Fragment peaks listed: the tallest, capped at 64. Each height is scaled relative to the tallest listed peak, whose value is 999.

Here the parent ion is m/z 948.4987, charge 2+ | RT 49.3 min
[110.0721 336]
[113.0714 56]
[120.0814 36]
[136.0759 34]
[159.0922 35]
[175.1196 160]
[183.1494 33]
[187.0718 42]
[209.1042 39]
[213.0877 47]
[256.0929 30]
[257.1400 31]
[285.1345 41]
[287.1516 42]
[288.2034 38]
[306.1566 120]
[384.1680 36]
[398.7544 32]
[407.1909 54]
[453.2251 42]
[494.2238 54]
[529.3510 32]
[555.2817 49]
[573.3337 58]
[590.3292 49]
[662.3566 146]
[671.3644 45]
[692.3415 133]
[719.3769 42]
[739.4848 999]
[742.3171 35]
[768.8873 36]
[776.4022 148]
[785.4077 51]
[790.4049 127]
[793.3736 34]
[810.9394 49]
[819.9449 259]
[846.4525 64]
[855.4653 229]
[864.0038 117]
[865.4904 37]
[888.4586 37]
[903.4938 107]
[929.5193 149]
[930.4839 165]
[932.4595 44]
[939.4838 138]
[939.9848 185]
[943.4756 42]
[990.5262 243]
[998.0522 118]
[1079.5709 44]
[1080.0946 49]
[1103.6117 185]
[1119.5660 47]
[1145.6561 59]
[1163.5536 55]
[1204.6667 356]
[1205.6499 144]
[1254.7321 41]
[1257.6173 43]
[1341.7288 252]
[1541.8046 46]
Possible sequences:
1. GEAPSLHTLSLAENSLTR (99%)
Modifications: none; Elemental formula: C80H134N24O29; Matched intensity: 49%; From protein: Transforming growth factor beta activator LRRC32 (LRRC32, Q14392); Position in protein: 146-163; Protein's organism: Homo sapiens; Observed mass: 1894.983 Da; Residues whose order the peaks leave open: G1-E2, P4-L6, N14-T17
Ions assigned:
- 110.0721: Imm-H
- 175.1196: y1
- 187.0718: b2
- 555.2817: b6
- 590.3292: y5
- 662.3566: y12-H2O²⁺
- 671.3644: y12²⁺
- 692.3415: b7
- 719.3769: y6
- 790.4049: y7
- 793.3736: b8
- 810.9394: y15-H2O²⁺
- 819.9449: y15²⁺
- 846.4525: y16-H2O²⁺
- 855.4653: y16²⁺
- 888.4586: b9-H2O
- 903.4938: y8
- 939.4838: precursor-H2O²⁺
- 939.9848: precursor-NH3²⁺
- 990.5262: y9
- 1103.6117: y10
- 1204.6667: y11
- 1341.7288: y12

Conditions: This one is from Homo sapiens. Peptides were fragmented with HCD.